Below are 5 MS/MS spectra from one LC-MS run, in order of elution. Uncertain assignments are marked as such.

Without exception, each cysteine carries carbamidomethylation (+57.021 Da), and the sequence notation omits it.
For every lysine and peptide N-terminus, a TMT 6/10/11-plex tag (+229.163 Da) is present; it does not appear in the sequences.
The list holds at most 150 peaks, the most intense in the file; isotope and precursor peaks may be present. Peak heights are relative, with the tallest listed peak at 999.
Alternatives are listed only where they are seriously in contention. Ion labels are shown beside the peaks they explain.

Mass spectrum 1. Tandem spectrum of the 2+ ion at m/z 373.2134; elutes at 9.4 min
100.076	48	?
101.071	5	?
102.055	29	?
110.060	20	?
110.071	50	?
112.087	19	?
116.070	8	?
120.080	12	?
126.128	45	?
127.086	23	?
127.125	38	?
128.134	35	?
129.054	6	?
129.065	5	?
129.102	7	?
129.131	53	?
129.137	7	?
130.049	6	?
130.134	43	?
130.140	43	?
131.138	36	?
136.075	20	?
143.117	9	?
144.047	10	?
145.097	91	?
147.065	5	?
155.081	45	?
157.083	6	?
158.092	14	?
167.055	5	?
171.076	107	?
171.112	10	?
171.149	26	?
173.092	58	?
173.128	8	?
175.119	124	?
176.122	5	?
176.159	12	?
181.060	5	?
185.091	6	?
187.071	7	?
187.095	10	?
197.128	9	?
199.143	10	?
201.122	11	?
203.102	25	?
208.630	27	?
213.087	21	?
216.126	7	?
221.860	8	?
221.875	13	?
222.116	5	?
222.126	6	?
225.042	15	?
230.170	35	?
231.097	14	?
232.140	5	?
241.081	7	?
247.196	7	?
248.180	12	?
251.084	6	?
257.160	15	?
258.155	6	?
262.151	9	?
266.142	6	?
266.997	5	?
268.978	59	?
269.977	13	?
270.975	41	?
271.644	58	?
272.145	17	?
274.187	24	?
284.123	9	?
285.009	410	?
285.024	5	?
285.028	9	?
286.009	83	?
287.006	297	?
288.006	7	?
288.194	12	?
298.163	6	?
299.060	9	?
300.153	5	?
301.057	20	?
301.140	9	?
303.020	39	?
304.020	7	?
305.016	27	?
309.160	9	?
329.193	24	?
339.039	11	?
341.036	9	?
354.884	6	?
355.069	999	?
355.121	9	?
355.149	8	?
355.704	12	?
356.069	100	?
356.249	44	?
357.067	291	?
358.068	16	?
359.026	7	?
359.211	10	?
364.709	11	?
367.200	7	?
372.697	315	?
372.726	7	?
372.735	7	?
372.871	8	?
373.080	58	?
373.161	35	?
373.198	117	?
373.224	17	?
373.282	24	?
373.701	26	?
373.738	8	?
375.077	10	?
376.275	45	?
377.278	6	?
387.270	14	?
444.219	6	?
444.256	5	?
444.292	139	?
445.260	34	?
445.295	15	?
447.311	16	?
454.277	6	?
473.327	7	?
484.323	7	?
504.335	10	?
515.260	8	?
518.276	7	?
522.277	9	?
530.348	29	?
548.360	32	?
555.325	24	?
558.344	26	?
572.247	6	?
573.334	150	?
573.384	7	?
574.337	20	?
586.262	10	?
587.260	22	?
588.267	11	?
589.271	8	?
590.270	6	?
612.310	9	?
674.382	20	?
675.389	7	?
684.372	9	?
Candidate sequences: no reliable match

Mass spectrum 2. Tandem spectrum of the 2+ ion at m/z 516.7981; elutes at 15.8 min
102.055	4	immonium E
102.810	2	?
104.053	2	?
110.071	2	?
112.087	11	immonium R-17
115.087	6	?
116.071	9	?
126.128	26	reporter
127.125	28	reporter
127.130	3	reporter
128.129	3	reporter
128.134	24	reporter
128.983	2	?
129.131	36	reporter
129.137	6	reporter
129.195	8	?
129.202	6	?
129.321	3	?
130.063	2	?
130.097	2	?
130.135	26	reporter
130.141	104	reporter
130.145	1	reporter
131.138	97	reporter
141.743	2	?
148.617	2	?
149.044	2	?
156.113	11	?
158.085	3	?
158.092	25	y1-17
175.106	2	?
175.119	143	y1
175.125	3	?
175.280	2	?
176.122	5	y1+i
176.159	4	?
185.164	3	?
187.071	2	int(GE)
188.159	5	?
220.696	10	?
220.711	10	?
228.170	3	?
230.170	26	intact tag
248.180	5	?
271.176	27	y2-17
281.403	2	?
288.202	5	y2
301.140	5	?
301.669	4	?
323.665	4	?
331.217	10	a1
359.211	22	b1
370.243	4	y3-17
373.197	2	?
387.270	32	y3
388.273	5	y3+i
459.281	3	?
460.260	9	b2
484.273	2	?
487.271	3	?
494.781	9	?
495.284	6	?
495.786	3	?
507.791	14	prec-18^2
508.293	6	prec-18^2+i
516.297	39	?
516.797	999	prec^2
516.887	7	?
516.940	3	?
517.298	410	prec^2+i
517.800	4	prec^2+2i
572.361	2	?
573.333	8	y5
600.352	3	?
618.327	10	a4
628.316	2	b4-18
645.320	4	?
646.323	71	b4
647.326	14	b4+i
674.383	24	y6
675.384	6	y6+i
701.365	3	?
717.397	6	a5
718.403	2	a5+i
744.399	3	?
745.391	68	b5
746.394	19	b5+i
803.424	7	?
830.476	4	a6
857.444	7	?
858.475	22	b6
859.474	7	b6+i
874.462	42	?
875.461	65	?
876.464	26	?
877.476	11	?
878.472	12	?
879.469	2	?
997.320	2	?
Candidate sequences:
* ETGEVLR	likely, 70%

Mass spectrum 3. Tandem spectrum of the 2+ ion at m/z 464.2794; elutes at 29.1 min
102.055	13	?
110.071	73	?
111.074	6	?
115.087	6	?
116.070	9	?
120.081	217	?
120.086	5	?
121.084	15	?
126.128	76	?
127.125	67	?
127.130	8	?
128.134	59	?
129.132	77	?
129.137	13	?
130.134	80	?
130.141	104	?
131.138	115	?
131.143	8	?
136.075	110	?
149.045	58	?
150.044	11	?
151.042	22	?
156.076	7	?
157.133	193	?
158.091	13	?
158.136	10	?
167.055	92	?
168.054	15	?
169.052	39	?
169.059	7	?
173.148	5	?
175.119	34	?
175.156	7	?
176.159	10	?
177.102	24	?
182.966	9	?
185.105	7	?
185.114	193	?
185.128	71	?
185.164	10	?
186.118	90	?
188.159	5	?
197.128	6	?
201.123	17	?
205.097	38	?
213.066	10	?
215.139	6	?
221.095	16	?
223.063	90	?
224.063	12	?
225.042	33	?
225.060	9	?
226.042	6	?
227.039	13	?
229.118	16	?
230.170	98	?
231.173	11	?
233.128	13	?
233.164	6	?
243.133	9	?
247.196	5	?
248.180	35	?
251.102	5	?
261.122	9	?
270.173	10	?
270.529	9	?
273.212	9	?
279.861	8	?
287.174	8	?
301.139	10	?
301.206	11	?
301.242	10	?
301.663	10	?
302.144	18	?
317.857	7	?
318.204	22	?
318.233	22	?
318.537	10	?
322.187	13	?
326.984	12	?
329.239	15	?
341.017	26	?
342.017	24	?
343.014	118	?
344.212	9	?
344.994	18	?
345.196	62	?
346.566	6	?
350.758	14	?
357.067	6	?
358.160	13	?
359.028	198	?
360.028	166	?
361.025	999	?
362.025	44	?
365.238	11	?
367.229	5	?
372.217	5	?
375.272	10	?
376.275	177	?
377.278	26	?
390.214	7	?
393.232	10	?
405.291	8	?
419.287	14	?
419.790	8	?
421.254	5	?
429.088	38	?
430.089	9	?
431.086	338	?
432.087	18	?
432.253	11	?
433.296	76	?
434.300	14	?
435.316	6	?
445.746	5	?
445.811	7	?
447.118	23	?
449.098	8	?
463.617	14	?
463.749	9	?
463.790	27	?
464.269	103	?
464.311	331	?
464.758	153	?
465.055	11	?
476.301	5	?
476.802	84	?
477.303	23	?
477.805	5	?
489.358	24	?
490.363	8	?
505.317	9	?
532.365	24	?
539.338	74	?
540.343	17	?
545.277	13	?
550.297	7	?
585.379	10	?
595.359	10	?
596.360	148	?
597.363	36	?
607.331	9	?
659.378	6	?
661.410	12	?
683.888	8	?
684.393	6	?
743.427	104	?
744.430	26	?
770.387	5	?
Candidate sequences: no reliable match

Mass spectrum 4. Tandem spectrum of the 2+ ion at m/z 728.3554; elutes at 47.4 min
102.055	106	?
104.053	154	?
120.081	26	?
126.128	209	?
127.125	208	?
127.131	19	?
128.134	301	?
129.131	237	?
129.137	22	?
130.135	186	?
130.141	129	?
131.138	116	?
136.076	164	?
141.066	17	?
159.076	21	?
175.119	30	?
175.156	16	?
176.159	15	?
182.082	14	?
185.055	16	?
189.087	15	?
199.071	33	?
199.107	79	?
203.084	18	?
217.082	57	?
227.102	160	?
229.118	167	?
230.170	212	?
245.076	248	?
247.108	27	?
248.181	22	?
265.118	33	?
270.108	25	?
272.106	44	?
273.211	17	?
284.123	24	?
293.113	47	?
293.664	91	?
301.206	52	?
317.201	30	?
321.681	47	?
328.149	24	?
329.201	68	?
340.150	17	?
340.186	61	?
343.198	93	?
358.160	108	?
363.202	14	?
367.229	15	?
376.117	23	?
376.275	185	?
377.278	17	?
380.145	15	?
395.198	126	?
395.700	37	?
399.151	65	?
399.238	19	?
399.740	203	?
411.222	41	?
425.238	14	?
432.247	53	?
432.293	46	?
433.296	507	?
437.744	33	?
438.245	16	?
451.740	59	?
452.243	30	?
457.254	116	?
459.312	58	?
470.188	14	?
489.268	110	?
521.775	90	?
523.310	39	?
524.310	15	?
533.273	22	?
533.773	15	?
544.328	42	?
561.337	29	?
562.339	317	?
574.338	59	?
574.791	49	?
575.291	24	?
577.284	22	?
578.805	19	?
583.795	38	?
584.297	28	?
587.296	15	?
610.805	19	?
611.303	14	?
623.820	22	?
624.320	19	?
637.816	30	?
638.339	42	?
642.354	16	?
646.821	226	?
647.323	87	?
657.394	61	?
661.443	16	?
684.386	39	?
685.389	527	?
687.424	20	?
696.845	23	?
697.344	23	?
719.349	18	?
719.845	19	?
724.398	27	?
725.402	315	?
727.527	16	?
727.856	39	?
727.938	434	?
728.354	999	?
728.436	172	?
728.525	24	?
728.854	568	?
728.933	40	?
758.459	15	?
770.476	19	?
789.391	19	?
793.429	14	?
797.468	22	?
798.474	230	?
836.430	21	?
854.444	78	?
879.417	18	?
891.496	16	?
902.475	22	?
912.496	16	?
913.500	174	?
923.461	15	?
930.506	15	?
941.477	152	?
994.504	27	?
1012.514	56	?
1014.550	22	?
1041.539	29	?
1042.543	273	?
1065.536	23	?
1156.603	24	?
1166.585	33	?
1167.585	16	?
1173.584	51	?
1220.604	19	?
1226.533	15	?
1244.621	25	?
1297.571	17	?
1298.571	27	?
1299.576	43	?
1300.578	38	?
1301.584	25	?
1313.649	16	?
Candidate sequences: no reliable match
Several fragments fit a peptide of similar m/z: AMGPVIDEMASEYEGK [z=3] - y1 376.28, b2 432.25, y2 433.30, b3 489.27, y3 562.34, b5 685.39, y4 725.40, b6 798.47, y5 854.44, b7 913.50, y6 941.48, y7 1012.51, b8 1042.54, b9 1173.58, b10 1244.62

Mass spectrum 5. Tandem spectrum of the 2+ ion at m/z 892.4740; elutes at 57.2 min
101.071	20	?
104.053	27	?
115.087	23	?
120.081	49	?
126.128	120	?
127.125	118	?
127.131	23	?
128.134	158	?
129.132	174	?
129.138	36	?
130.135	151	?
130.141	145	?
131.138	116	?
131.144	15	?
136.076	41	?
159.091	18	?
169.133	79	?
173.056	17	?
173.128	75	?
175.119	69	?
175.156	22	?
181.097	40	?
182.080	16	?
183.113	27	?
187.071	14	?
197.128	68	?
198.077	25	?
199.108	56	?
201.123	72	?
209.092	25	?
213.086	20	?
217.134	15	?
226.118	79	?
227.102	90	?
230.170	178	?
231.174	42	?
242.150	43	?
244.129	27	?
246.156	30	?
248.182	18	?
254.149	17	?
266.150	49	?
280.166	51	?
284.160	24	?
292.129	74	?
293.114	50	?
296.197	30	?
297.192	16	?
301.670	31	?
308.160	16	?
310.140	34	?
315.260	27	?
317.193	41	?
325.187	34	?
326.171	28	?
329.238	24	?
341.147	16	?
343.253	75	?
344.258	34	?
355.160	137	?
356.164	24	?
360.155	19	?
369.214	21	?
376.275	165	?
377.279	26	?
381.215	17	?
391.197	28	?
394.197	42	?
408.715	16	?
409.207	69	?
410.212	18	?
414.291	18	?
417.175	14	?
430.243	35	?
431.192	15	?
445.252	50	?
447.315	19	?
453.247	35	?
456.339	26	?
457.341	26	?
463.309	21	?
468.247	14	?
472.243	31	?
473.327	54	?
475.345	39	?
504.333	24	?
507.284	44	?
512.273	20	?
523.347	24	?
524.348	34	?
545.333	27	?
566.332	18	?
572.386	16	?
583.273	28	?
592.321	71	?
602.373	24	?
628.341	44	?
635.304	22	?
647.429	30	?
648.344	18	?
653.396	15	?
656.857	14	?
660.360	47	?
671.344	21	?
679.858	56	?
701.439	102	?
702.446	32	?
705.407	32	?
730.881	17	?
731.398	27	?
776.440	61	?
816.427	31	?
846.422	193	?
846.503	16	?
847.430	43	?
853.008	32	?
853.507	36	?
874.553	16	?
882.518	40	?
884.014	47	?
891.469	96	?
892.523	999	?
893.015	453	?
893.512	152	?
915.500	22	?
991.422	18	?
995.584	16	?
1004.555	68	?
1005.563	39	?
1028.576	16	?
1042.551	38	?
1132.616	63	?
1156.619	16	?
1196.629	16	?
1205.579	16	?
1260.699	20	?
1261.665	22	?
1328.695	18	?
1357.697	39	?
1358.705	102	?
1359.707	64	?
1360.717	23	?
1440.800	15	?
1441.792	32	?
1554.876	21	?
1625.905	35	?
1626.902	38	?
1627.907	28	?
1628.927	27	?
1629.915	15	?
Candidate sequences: unassigned

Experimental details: The sample material stems from Oceanidesulfovibrio marinus. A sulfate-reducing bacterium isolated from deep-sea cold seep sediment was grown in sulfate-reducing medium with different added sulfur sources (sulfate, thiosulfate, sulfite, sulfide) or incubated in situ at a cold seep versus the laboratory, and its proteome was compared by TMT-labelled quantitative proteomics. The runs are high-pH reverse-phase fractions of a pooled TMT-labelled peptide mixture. Digestion enzyme: trypsin. Acquired on Q Exactive Plus with HCD.